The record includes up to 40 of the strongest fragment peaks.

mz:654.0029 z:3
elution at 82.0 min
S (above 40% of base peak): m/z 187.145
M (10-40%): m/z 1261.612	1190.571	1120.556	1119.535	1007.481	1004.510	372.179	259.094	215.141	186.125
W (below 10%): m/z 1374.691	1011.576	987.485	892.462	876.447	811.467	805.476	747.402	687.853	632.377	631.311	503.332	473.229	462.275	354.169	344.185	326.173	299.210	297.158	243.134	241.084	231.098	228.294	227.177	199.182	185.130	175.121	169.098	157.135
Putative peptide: TIEEILAADQEDESLRK
Confidence in the match: confident
Modifications: none | Calculated mass: 1958.9797 Da | Precursor mass error: +3.7 ppm | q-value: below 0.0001
Marked peaks: 157.135 (internal-LA-CO), 185.130 (internal-LA), 187.145 (a2), 199.182 (internal-IL-CO), 215.141 (b2), 227.177 (internal-IL), 231.098 (internal-EE-CO), 241.084 (internal-EE-H2O), 243.134 (internal-IE), 259.094 (internal-EE), 326.173 (b3-H2O), 344.185 (b3), 354.169 (internal-IEE-H2O), 372.179 (internal-IEE), 473.229 (b4), 503.332 (y4), 631.311 (y11^2), 632.377 (y5), 687.853 (y12^2), 747.402 (y6), 876.447 (y7), 987.485 (y8-NH3), 1004.510 (y8), 1119.535 (y9), 1190.571 (y10), 1261.612 (y11), 1374.691 (y12)

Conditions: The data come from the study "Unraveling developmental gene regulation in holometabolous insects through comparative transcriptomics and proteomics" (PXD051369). The sample comes from Bombyx mori. The proteins were cleaved with trypsin. Instrument: Orbitrap Exploris 480 (fragmentation by HCD).